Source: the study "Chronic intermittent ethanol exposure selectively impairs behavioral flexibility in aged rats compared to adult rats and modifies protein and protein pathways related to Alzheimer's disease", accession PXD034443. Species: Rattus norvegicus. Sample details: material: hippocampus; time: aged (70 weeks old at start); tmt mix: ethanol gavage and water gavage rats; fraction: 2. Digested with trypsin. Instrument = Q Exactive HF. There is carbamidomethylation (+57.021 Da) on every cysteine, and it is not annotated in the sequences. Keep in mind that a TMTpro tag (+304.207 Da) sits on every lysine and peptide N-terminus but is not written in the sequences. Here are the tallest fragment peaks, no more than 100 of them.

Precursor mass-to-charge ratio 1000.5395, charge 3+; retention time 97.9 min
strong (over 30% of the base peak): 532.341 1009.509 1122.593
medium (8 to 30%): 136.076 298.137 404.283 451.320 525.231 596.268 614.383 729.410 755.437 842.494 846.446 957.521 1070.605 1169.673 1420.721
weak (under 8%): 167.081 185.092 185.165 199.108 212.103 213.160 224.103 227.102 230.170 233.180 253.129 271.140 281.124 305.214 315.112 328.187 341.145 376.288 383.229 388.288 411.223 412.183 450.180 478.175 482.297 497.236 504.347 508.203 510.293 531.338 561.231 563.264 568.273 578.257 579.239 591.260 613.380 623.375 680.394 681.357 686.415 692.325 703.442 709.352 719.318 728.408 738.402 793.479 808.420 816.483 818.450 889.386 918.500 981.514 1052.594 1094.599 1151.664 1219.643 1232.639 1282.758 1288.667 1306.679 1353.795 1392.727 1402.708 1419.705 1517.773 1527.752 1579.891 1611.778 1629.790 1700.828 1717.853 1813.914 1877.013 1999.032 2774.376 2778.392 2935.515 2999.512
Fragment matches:
- 136.08: imm. Y
- 167.08: internal PS-H2O
- 185.09: internal PS
- 185.17: internal IV-CO
- 199.11: internal PE-CO
- 212.10: internal NP
- 213.16: internal IV
- 227.10: internal PE
- 305.21: cleaved tag
- 315.11: internal PGC
- 328.19: internal VLD
- 341.15: internal NPE
- 376.29: a1
- 404.28: b1
- 411.22: internal PEAI
- 412.18: internal NPEA
- 451.32: y1
- 478.18: internal PGCY
- 504.35: a2
- 510.29: internal PEAIV
- 525.23: internal PSNPE
- 532.34: b2
- 591.26: internal PGCYL
- 596.27: internal PSNPEA
- 614.38: y2
- 623.38: internal PEAIVL
- 686.42: b4
- 729.41: y3
- 818.45: a5
- 842.49: y4
- 846.45: b5
- 957.52: y5
- 981.51: a6
- 1009.51: b6
- 1052.59: y6-H2O
- 1070.61: y6
- 1094.60: a7
- 1122.59: b7
- 1151.66: y7-H2O
- 1169.67: y7
- 1219.64: b8
- 1282.76: y8
- 1288.67: b9-H2O
- 1306.68: b9
- 1353.80: y9
- 1392.73: a10
- 1402.71: b10-H2O
- 1420.72: b10
- 1517.77: b11
- 1579.89: y11
- 1629.79: b12-NH3
- 1700.83: b13-NH3
- 1717.85: b13
- 1813.91: b14-NH3
Best candidate: VQPGCYLPSNPEAIVLDIDYK, probability 99%
Modifications: only the fixed ones
Chemical formula: C124[13C]14H217N27[15N]4O40S
Calculated mass: 2998.5971 Da
Precursor mass error: -0.1 ppm
Explained intensity: 80%
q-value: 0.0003
Measured neutral mass: 2998.597 Da
Order taken from the database: P3-G4
Probable co-eluting peptide: DFLLPFLEEPM[Oxidation]DTEADLQFRPR (3+), giving b3 680.39, b4 793.48, y6 816.48, y10 1232.64